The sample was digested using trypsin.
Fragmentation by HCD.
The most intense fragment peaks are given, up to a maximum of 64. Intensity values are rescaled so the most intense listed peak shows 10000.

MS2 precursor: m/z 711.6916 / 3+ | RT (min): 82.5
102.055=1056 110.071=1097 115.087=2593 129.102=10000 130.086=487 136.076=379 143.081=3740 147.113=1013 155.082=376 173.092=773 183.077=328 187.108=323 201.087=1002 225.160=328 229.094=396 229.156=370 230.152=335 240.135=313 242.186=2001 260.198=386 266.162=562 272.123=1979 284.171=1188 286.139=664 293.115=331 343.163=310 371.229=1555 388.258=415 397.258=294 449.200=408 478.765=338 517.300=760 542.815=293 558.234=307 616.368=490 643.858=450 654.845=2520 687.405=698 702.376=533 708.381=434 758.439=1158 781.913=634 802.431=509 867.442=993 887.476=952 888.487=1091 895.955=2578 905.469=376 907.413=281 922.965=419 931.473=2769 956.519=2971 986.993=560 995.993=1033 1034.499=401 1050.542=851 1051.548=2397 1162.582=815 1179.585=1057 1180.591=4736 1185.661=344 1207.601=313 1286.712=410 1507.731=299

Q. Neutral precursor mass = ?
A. By the relation M = (m/z − 1.00728) × 3, M is 2132.053 Da.

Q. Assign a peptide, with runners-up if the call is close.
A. AAEAGGNFETTKPGELYIHK
Certainty: 99%

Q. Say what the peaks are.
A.
ion	m/z
y1	147.113
y2	284.171
y3	397.258
y8	956.519
y8++	478.765
y9++	542.815
y10	1185.661
y11	1286.712
y11++	643.858
y12++	708.381
y13++	781.913
y15++	867.442
y16++	895.955
y17++	931.473
y18++	995.993
b2	143.081
b3	272.123
b4	343.163
y1-H2O	129.102
y1-NH3	130.086
y2-H2O	266.162
y17-NH3++	922.965
y18-H2O++	986.993
a2	115.087
GGN internal	229.094
immonium E	102.055
immonium H	110.071
immonium Y	136.076